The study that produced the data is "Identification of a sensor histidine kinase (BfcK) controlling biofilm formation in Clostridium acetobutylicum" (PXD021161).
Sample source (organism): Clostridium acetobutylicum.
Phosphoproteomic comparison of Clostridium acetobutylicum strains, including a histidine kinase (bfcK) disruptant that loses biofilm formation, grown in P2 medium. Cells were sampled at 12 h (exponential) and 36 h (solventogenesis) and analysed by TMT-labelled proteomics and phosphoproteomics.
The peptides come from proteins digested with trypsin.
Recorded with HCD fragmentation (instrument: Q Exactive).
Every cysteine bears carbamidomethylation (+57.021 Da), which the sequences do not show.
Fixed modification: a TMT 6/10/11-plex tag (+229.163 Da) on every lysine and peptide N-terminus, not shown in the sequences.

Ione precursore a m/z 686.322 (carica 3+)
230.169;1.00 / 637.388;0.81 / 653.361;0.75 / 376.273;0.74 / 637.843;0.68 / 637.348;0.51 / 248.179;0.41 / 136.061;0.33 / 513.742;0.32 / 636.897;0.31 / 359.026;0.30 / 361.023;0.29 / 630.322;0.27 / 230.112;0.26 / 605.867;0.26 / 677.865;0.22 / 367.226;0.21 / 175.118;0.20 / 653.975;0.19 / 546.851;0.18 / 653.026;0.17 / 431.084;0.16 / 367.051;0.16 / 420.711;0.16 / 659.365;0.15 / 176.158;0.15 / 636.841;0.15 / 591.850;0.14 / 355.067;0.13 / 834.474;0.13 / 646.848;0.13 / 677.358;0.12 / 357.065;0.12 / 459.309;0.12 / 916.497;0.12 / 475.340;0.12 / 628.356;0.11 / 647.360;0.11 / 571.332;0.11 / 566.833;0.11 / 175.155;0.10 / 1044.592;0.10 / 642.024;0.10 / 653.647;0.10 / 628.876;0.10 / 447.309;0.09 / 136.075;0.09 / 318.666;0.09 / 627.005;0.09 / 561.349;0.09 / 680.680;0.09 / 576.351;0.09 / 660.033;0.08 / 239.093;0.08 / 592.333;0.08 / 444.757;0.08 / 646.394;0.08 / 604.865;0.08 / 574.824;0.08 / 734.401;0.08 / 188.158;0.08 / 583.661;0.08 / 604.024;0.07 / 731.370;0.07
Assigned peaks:
y(1)	376.273
b(1)	367.226
b(4)(2+)	318.666
b(6)(2+)	420.711
b(8)(2+)	513.742
y(2)-H3PO4	459.309
y(5)-H3PO4	734.401
whole tag	230.169
Potential peptides:
#1 HPGDFGADAQGAM[+15.9949]T[+79.9663]K | probable
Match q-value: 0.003; Residues the ladder does not order: P2-D4, F5-G6, A7-D8, A9-T14